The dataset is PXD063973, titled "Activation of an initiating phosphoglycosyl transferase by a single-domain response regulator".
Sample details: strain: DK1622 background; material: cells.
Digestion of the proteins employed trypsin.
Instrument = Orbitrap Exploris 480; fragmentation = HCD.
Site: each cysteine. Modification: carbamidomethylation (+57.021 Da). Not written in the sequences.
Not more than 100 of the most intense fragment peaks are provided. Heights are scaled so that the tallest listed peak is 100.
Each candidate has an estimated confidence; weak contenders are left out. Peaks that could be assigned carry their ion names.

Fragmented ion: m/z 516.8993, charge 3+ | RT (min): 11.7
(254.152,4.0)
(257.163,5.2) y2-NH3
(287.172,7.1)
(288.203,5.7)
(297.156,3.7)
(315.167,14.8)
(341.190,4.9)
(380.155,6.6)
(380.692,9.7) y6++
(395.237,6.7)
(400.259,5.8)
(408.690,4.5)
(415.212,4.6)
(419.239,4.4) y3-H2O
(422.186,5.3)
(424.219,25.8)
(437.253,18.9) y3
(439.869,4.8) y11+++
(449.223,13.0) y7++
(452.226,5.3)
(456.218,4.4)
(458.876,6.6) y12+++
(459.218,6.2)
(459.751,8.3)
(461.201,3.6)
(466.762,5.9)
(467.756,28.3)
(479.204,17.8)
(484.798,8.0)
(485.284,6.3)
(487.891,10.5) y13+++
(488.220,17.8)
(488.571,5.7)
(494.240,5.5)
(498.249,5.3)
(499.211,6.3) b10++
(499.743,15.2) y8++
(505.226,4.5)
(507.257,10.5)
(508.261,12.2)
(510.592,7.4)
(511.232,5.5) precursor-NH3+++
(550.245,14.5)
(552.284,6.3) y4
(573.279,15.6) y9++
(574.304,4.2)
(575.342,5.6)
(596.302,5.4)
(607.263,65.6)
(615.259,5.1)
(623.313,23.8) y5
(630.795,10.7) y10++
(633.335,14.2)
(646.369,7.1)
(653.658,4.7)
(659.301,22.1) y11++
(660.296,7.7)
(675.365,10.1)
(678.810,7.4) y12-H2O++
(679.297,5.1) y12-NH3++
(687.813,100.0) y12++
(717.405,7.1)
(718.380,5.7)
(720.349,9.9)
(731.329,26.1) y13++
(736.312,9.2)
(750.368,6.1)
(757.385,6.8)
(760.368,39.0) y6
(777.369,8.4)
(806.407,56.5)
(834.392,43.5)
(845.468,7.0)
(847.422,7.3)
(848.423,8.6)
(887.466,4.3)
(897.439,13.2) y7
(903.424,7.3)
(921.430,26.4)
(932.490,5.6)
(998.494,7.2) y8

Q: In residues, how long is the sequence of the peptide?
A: Residues: 14.

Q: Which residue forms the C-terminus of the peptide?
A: Arginine (R).

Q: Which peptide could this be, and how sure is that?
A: SSGGDFTHHADYVR [firm, 99%]
Looks chimeric with: LSGGLGAGSCR/2 at m/z 517.76, with b4 315.167, y3 422.186, y4 479.204, y5 550.245, y6 607.263, y7 720.349, y8 777.369, y9 834.392